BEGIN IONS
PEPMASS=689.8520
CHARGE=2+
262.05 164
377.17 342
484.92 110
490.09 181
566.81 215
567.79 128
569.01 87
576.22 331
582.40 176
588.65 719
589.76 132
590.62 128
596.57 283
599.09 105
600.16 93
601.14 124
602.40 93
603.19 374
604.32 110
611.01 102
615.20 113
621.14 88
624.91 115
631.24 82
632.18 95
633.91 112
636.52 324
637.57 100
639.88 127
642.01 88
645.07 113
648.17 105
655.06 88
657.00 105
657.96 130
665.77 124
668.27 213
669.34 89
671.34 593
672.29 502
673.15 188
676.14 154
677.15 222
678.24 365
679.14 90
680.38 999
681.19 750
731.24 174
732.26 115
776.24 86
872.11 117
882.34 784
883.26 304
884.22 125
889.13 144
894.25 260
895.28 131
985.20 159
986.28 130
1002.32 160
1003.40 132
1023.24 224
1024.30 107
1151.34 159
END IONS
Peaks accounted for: 262.05 (y2) | 377.17 (y3) | 490.09 (y4) | 603.19 (y5) | 731.24 (y6) | 894.25 (y7) | 1023.24 (y8) | 1151.34 (y9) | 576.22 (y9 2+) | 484.92 (b4) | 648.17 (b5) | 776.24 (b6) | 889.13 (b7) | 1002.32 (b8) | 680.38 (precursor-H2O 2+) | 604.32 (y5 13C) | 895.28 (y7 13C) | 1024.30 (y8 13C)
Possible identities:
1) LNQEYQLIDSR (confidence 0.99)
Formula: C59H95N17O21
Monoisotopic mass: 1377.6888 Da
Precursor mass error: +0.4 ppm
Source protein: Uncharacterized protein (KP509_07G078600, A0A8T2UCF6)
Position in protein: 512-522
Organism: Ceratopteris richardii
Residues whose order the peaks leave open: L1-N2, S10-R11

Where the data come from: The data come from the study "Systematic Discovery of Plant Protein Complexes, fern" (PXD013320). Species: Ceratopteris richardii. Recorded for this sample: run type: fraction series; material: frond extract; extract: native extract, size exclusion chromatography. Proteins were proteolysed with trypsin. Tandem mass spectra were obtained on Orbitrap Fusion. Fragment tolerance: 0.5 m/z.